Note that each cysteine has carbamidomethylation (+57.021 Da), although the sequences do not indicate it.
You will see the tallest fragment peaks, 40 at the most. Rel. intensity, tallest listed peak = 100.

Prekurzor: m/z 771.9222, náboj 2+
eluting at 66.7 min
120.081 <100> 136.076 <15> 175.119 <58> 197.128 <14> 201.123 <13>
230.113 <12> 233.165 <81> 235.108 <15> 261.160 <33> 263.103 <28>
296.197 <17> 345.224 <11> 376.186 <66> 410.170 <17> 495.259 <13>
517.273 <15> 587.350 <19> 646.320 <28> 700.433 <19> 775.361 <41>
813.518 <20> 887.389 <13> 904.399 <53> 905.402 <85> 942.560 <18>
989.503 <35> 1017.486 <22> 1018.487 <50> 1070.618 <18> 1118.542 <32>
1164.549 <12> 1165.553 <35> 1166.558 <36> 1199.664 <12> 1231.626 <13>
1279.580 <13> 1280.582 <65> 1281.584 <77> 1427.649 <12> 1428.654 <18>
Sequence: LTEEQELLLEGLR
Chance of being right: 0.90
Mods: none; Chemical formula: C67H115N17O24; Calculated monoisotopic mass: 1541.8301 Da; Intensity explained: 15%; Cleavages seen: 8 of 12; Residues whose order the peaks leave open: L1-E3, L9-E10, G11-L12
Labelled peaks: [(175.119, "y1"), (197.128, "b2-H2O"), (345.224, "y3"), (587.350, "y5"), (700.433, "y6"), (813.518, "y7"), (942.560, "y8"), (1070.618, "y9"), (1199.664, "y10")]
Apparently also in the isolation window: IFDFIEEENIDR/2 at m/z 770.37, with b2 261.160, b3 376.186, y4 517.273, y6 775.361, y7 904.399, y8 1017.486, y9 1164.549, y10 1279.580

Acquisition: Peptides were produced with trypsin as the protease. Fragment spectra were generated by HCD and measured on Orbitrap Exploris 480.